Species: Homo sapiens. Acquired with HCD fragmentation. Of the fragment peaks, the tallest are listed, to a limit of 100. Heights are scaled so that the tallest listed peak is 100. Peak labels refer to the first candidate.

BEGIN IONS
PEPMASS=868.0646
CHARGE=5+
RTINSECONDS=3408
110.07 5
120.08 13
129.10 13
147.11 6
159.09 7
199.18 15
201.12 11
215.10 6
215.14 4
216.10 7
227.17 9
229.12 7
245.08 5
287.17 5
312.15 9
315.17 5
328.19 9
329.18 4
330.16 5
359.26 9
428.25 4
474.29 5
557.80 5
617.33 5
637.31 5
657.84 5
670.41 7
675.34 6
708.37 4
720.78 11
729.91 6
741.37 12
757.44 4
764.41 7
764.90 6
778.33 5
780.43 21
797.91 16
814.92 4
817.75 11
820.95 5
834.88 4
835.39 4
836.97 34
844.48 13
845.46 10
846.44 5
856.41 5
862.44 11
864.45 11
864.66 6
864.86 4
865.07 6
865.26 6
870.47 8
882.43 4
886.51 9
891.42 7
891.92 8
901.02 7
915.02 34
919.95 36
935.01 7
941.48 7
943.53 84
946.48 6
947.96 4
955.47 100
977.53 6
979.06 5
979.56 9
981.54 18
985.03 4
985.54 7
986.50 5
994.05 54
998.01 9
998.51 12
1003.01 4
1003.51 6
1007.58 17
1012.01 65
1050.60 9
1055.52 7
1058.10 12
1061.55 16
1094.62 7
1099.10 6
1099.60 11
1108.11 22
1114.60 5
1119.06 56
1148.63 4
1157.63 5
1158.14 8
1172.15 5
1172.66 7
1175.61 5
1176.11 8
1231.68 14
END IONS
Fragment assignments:
- 147.11: y1 +K
- 359.26: y3 +LV
- 474.29: y4 +D
- 670.41: y6 +PV
- 757.44: y7 +S
- 844.48: y8 +S
- 981.54: y9 +H
- 1094.62: y10 +L
- 1231.68: y11 +H
- 729.91: y13++ +NI
- 780.43: y14++ +T
- 836.97: y15++ +I
- 886.51: y16++ +V
- 915.02: y17++ +G
- 943.53: y18++ +G
- 994.05: y19++ +T
- 1050.60: y20++ +L
- 1108.11: y21++ +D
- 1157.63: y22++ +V
- 864.45: b8
- 977.53: b9 +L
- 1114.60: b10 +H
- 557.80: b10++
- 741.37: b13++ +YGF
- 797.91: b14++ +L
- 862.44: b15++ +E
- 919.95: b16++ +D
- 955.47: b17++ +A
- 637.31: b17+++
- 1012.01: b18++ +L
- 1061.55: b19++ +V
- 1119.06: b20++ +D
- 1175.61: b21++ +L
- 817.75: b22+++ +T
- 129.10: y1-H2O
- 935.01: y18-NH3++
- 985.54: y19-NH3++
- 1099.10: y21-H2O++
- 1099.60: y21-NH3++
- 1148.63: y22-H2O++
- 846.44: b8-H2O
- 1003.01: b18-H2O++
- 1003.51: b18-NH3++
- 864.66: precursor-NH3^5
- 199.18: int. LL-CO
- 201.12: int. DL-CO
- 215.10: int. VD
- 215.14: int. LT
- 216.10: int. TN
- 227.17: int. LL
- 229.12: int. DL
- 245.08: int. ED
- 312.15: int. PVD
- 315.17: int. TGGV
- 328.19: int. LVD
- 329.18: int. ITN
- 330.16: int. DLT
- 428.25: int. VITN
- 110.07: imm. H
- 120.08: imm. F
- 864.86: precursor-NH3^5 M+1
- 865.07: precursor-NH3^5 M+2
- 1158.14: y22++ M+1
- 1176.11: b21++ M+1
Candidate: KLLGSYSDLHYGFLEDALVDLTGGVITNIHLHSSPVDLVK
Estimated confidence: confident
Also possible: none
PTMs: none
Molecular formula: C198H311N49O60
Calculated monoisotopic mass: 4335.2791 Da
Precursor mass error: +1.7 ppm
Share of listed intensity explained: 79%
Bonds covered: 27 of 39
Source protein: Calpain-13 (CAPN13, Q6MZZ7)
Protein's organism: Homo sapiens
Order not shown by the fragments: K1-D8, Y11-F13, N28-I29, P35-V36, L38-V39